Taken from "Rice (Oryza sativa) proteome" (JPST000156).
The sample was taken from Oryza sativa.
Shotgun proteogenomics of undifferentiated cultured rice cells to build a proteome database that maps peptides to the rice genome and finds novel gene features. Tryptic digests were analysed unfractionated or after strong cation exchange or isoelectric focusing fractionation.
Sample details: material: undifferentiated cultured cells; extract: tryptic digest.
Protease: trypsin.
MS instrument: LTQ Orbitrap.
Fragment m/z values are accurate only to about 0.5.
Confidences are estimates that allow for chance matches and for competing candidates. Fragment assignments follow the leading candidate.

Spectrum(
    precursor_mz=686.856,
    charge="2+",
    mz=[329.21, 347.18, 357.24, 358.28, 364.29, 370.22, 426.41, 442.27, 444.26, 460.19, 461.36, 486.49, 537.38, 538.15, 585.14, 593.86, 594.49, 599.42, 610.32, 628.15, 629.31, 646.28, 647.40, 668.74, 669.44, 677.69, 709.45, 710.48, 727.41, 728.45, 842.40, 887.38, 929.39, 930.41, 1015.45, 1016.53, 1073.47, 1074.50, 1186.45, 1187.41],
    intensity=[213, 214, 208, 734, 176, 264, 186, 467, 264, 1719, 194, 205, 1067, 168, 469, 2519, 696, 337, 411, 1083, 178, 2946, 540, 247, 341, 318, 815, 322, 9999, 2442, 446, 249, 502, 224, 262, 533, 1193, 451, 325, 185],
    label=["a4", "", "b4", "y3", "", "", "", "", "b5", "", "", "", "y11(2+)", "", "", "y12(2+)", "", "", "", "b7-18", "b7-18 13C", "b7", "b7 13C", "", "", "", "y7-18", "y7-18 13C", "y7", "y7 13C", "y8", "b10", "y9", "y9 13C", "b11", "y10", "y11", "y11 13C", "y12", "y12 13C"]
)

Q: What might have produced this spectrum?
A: SVIGSSDPGSKPNK, probability 99%